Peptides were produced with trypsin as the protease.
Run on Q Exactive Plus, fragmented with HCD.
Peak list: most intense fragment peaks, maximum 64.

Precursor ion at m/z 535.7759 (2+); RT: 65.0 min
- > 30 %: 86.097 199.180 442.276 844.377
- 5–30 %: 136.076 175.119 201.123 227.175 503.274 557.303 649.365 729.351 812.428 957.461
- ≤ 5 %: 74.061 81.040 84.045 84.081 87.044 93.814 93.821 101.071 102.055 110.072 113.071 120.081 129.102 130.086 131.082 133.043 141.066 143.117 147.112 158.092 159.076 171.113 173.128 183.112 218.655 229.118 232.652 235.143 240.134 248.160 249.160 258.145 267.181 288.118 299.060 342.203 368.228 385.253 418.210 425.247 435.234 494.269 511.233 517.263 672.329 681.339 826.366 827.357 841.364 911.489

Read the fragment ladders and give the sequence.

The precursor m/z of 535.7759 at charge 2+ translates to a neutral mass of 1069.537 Da.

y ions, from the C-terminus, starting at water plus a proton (19.018):
y1 175.119: +156.101 = R
y3 385.253: +210.134 = a gap that may be L/I + P (this step gives no order)
y4 442.276: +57.023 = G
y5 557.303: +115.027 = D
y6 672.329: +115.026 = D
y7 729.351: +57.022 = G
y8 844.377: +115.026 = D
y9 957.461: +113.084 = L/I
Last y ion to whole peptide (MH+): 113.08 = L/I

Here is the b series, read from the N-terminus and starting from a proton (1.007):
b2 227.175: +226.168 = a mass that would fit L/I + L/I
b3 342.203: +115.028 = D

From these steps alone: LLDGDDG<gap 210.134>R. Read L as L or I.

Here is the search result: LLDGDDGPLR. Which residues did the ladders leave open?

Gap 210.134 -> PL (210.137)
The whole peptide comes to 1069.540 Da, against 1069.537 measured.

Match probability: 99%
Fragment assignments: 175.119 y1+, 385.253 y3+, 442.276 y4+, 557.303 y5+, 672.329 y6+, 729.351 y7+, 844.377 y8+, 957.461 y9+, 227.175 b2+, 342.203 b3+, 158.092 y1-NH3+, 368.228 y3-NH3+, 425.247 y4-NH3+, 826.366 y8-H2O+, 827.357 y8-NH3+, 199.180 a2+, 201.123 int LD-CO, 229.118 int LD, 86.097 immonium L/I
Further peaks fit a co-eluting peptide: GTVYLTPYR/2 at m/z 535.29, with 159.076 b2+, 258.145 b3+, 435.234 y3+, 649.365 y5+, 812.428 y6+